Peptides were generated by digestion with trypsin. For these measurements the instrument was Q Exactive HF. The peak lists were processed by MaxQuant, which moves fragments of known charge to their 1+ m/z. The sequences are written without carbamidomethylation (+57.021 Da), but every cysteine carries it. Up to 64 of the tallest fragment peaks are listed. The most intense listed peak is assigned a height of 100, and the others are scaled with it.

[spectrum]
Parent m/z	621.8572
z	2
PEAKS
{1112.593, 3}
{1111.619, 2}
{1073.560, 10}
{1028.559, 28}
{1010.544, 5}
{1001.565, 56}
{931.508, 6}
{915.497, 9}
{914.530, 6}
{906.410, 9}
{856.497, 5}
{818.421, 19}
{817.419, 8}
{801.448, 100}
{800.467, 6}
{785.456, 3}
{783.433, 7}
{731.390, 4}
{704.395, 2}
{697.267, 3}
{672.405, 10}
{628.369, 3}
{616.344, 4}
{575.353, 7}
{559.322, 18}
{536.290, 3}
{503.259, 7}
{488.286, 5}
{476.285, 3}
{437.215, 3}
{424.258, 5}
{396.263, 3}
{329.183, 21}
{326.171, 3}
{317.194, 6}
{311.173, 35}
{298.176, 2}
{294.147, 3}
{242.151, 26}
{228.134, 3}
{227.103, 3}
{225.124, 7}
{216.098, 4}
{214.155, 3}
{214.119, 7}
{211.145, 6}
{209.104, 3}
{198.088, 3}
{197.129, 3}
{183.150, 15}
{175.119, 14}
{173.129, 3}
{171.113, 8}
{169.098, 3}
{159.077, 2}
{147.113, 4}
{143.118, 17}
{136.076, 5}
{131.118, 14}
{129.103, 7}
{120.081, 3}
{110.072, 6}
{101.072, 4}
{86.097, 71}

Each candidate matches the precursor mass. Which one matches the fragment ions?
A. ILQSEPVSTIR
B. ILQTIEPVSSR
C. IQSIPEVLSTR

C, namely IQSIPEVLSTR. Matched b and y ions by option: 5 for A, 1 for B and 9 for C.

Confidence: high
Peaks accounted for:
- Imm-L/I, 86.097
- Imm-Q, 101.072
- y1, 175.119
- internal IP-CO, 183.150
- internal QS-H2O, 198.088
- internal IP, 211.145
- a2, 214.155
- internal QS, 216.098
- b2-NH3, 225.124
- internal PE, 227.103
- b2, 242.151
- internal SIP, 298.176
- b3-H2O, 311.173
- internal PEV, 326.171
- b3, 329.183
- b4-H2O, 424.258
- y4, 476.285
- y5, 575.353
- y6, 704.395
- y7-H2O, 783.433
- y7, 801.448
- y8, 914.530
- y9, 1001.565
- y10-H2O, 1111.619
- y10-NH3, 1112.593